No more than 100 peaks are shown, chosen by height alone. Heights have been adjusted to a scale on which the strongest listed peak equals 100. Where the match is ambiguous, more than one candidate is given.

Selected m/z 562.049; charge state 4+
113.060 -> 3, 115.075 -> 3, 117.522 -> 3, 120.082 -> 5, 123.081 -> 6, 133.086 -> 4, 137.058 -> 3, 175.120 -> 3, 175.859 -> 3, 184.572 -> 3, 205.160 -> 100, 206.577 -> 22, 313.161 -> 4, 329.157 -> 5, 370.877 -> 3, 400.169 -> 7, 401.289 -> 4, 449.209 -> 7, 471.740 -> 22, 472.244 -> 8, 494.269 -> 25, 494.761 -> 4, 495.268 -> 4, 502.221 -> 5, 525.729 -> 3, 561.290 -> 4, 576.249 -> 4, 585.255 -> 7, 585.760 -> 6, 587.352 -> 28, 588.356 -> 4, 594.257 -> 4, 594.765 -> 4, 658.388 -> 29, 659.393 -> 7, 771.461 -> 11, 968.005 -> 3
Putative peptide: TQDKEAGDGTTTAVVIAGELLR
Match probability: 0.90
Next best: n/a
Elemental formula: C94H161N27O36; Theoretical neutral mass: 2244.1598 Da; Share of listed intensity explained: 24%; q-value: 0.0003; Protein's organism: Pyrococcus furiosus; Stretches of unproven order: T1-T10, T11-I16, G18-E19
Annotation: y6 (658.388), y5 (587.352), y6 iso1 (659.393), b5-NH3 (585.255), b10++ (502.221), y3 (401.289), b12-H2O++ (594.257), y5 iso1 (588.356), y1 (175.120)

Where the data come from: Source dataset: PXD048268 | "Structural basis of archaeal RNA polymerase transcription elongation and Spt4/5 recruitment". Derived from Pyrococcus furiosus. Structure-function study of archaeal RNA polymerase and Spt4/5 in Pyrococcus furiosus. Affinity purification-mass spectrometry compared His-tagged RNA polymerase (rpoD-tagged strain) pulldowns with a His-tag-only control strain to identify interacting proteins, four replicates each. Sample conditions: strain: HisOnly; material: His-tag affinity eluate from cell lysate; genotype: plasmid expressing 6xHis-tag only; treatment: pulldown bait: His-tag only (control); time: 12 hours growth; medium: half-strength SME with yeast extract, peptone, pyruvate; setting: 95 °C, anaerobic. The protease used was trypsin. Spectra from Q Exactive HF.